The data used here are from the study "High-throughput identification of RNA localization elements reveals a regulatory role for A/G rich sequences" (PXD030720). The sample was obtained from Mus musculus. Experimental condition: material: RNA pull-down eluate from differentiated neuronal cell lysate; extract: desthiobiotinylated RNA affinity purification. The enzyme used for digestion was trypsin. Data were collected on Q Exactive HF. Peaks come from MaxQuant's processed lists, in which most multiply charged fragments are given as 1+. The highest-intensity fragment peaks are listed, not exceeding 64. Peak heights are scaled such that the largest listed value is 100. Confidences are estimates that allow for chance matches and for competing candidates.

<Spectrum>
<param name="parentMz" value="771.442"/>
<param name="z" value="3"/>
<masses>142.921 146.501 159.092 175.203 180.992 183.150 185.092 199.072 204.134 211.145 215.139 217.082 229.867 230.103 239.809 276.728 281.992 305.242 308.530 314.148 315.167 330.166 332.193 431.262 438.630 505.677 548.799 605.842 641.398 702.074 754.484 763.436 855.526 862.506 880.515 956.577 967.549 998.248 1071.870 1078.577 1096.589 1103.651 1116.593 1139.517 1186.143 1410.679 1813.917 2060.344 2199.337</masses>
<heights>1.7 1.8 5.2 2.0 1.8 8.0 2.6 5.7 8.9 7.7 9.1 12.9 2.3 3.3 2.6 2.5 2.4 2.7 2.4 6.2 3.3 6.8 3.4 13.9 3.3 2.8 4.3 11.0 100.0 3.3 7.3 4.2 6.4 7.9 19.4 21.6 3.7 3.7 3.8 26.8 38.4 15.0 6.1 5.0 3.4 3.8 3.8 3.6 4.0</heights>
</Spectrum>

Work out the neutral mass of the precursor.
The value is 2311.304 Da, the product of (m/z − 1.00728) and 3.

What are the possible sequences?
EIEKPIAVSELFTTLPIVQGK
Probability correct: 99%

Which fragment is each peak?
| m/z | ion |
|---|---|
| 641.398 | y_6 |
| 1096.589 | b_10 |
| 1078.577 | b_10-H2O |
| 956.577 | y_9 |
| 880.515 | b_8 |
| 1103.651 | y_10 |
| 431.262 | y_4 |
| 217.082 | int(SE) |
| 215.139 | a_2 |
| 204.134 | y_2 |
| 183.150 | int(PI-CO) |
| 862.506 | b_8-H2O |
| 211.145 | int(PI) |
| 754.484 | y_7 |
| 330.166 | int(SEL) |
| 855.526 | y_8 |
| 199.072 | int(SE-H2O) |
| 548.799 | b_10++ |
| 763.436 | b_7-H2O |
| 967.549 | b_9 |
| 332.193 | y_3 |
| 315.167 | y_3-NH3 |

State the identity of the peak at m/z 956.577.
The signal at m/z 956.577 corresponds to y_9, namely the last 9 residues (TTLPIVQGK), charge 1+.

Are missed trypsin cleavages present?
Missed sites: 0.